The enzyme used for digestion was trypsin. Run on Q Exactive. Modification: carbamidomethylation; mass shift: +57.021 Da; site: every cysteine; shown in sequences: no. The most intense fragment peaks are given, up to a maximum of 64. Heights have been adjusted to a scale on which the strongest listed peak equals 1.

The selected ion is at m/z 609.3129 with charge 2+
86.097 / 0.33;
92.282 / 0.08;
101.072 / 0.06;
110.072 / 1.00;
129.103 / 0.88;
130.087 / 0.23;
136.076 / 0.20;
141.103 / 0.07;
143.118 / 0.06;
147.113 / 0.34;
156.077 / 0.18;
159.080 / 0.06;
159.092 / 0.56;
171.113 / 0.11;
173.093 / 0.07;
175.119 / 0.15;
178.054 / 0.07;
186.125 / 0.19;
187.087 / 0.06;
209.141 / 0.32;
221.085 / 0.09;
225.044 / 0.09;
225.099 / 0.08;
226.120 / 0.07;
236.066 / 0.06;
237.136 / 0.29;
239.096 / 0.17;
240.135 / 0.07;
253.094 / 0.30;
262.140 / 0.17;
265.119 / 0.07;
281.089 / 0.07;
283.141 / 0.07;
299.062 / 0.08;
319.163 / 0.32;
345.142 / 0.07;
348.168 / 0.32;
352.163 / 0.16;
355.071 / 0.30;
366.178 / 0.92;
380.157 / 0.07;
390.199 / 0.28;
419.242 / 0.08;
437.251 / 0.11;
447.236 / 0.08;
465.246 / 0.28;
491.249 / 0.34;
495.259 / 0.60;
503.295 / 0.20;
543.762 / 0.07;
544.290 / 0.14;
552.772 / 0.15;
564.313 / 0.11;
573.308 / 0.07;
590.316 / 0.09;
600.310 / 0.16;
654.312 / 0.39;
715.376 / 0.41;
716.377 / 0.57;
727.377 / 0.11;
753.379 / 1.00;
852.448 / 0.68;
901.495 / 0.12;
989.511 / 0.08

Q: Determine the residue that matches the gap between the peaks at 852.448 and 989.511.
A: Gap 137.063: histidine (H), residue mass 137.059.

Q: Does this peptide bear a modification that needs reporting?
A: No reportable modification.

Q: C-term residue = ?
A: K, lysine.

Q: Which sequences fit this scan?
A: LDHVVYTAGDK 0.99

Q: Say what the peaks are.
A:
753.379	y(7)
110.072	imm. H
366.178	b(3)
129.103	y(1)-18
852.448	y(8)
495.259	y(9)(2+)
654.312	y(6)
491.249	y(5)
147.113	y(1)
86.097	imm. L/I
319.163	y(3)
209.141	int HV-28
348.168	b(3)-18
253.094	int DH
237.136	int HV
465.246	b(4)
390.199	y(4)
130.087	y(1)-17
136.076	imm. Y
262.140	y(2)
352.163	int DHV
600.310	p-18(2+)
552.772	y(10)(2+)
564.313	b(5)
437.251	a(4)
727.377	b(6)
447.236	b(4)-18
989.511	y(9)
225.099	int DH-28
265.119	int YT
345.142	int TAGD
543.762	y(10)-18(2+)
173.093	int TA

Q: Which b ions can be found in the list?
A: b3, b4, b5 and b6.